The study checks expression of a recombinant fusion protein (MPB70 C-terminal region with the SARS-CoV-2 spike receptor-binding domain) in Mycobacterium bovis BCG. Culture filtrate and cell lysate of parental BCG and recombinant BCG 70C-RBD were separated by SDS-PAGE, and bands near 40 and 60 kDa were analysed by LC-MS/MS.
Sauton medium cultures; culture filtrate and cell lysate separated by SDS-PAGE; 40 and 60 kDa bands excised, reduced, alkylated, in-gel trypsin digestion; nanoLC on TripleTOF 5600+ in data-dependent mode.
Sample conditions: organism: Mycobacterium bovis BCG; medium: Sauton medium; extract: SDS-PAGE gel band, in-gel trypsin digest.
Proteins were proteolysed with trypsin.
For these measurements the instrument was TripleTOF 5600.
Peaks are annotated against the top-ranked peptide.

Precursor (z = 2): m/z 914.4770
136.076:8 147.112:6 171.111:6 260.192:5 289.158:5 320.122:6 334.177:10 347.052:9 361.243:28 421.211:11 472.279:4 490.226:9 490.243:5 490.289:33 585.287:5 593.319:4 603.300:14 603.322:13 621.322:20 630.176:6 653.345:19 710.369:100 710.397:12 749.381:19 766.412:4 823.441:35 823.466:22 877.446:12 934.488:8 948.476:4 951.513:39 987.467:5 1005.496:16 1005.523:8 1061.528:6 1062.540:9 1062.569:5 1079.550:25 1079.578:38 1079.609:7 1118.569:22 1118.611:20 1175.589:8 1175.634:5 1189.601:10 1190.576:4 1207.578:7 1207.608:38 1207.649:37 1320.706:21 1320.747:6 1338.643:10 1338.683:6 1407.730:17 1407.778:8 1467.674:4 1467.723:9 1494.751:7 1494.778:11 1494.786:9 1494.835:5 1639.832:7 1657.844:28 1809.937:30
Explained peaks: 147.112 (y1 +K), 260.192 (y2 +I), 361.243 (y3 +T), 490.289 (y4 +E), 653.345 (y5 +Y), 710.369 (y6 +G), 823.466 (y7 +I), 951.513 (y8 +Q), 1079.578 (y9 +Q), 1207.649 (y10 +Q), 1320.706 (y11 +L), 1407.730 (y12 +S), 1494.778 (y13 +S), 1657.844 (y14 +Y), 171.111 (b2 +AV), 334.177 (b3 +Y), 421.211 (b4 +S), 621.322 (b6 +SL), 749.381 (b7 +Q), 877.446 (b8 +Q), 1005.496 (b9 +Q), 1118.569 (b10 +I), 1175.589 (b11 +G), 1338.683 (b12 +Y), 1467.723 (b13 +E), 472.279 (y4-H2O), 934.488 (y8-NH3), 1061.528 (y9-H2O), 1062.540 (y9-NH3), 1189.601 (y10-H2O), 1190.576 (y10-NH3), 1639.832 (y14-H2O), 490.226 (b5-H2O), 603.322 (b6-H2O), 987.467 (b9-H2O), 136.076 (imm. Y)
Hits: {"AVYSSLQQQIGYETIK": "99%"}
PTMs: none; Theoretical neutral mass: 1826.9414 Da; Error: -1.1 ppm; Backbone bonds with an ion: 14 of 15; Observed mass: 1826.939 Da; Order not fixed by the main ion series: A1-V2